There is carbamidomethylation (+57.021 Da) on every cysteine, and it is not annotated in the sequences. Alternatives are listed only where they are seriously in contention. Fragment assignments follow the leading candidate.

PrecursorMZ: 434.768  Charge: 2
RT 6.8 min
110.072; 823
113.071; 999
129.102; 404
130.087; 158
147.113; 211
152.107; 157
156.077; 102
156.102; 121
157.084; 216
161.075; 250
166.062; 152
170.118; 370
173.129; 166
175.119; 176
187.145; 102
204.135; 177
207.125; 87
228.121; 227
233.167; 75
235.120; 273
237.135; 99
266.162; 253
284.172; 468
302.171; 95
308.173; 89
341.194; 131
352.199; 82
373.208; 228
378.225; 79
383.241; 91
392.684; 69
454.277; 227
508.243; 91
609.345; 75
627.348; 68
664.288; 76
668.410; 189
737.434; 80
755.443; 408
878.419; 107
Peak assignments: y1 (147.113) | y2 (284.172) | y3 (383.241) | y4 (454.277) | y5 (668.410) | y6 (755.443) | y6(2+) (378.225) | y1-H2O (129.102) | y1-NH3 (130.087) | y2-H2O (266.162) | y6-H2O (737.434) | a2 (173.129) | int. AVH (308.173) | int. SK[hydroxyisobutyryl]A (373.208) | imm. H (110.072)
Sequence: LSK[hydroxyisobutyryl]AVHK
Estimated confidence: fairly confident
Molecular formula: C39H69N11O11
Share of listed intensity explained: 47%
Backbone bonds with an ion: 6 of 6
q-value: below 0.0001
Precursor neutral mass: 867.521 Da

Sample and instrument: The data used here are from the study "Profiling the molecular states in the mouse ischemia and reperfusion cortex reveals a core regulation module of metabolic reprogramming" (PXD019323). The analysed material came from Mus musculus. Proteins were digested with trypsin. Spectra were recorded on Q Exactive Plus using HCD fragmentation.